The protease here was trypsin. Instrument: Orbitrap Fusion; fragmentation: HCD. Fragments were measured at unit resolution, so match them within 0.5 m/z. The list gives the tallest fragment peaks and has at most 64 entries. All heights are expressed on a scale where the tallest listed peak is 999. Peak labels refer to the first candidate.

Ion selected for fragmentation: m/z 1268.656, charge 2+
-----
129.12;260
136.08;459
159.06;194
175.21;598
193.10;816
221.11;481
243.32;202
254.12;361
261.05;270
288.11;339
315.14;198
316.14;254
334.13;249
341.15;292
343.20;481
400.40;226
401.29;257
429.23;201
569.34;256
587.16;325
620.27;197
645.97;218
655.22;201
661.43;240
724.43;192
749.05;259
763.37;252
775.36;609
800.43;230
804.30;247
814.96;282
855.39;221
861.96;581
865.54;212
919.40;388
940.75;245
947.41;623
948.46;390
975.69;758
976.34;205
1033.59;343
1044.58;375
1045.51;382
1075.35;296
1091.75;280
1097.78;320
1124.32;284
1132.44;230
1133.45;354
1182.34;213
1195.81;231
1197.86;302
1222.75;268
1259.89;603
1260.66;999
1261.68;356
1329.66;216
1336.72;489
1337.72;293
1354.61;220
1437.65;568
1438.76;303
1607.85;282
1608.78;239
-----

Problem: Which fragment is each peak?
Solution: y1 = 175.21, y2 = 288.11, y3 = 401.29, y5 = 661.43, y6 = 775.36, y8 = 947.41, y10 = 1222.75, y12 = 1336.72, y13 = 1437.65, y15 = 1607.85, y15 2+ = 804.30, y16 2+ = 861.96, y17 2+ = 919.40, y18 2+ = 975.69, y20 2+ = 1097.78, y21 2+ = 1133.45, b2 = 159.06, b4 = 343.20, b6 = 587.16, b3-H2O = 254.12, a4 = 315.14, precursor-H2O 2+ = 1259.89, y8 isotope = 948.46, y12 isotope = 1337.72, y13 isotope = 1438.76, y15 isotope = 1608.78

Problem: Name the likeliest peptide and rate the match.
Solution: GTIAEDLNDGLTGGFKGDNFLLIR, very high, 99%

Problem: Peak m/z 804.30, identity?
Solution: At m/z 804.30: y15 2+, corresponding to the last 15 residues (GLTGGFKGDNFLLIR), charge 2+.

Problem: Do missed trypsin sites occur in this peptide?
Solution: Cleavage did not occur after K16; the total is 1.

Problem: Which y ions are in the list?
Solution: y1, y2, y3, y5, y6, y8, y10, y12, y13, y15, y16, y17, y18, y20 and y21.

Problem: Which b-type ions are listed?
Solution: b2, b4 and b6.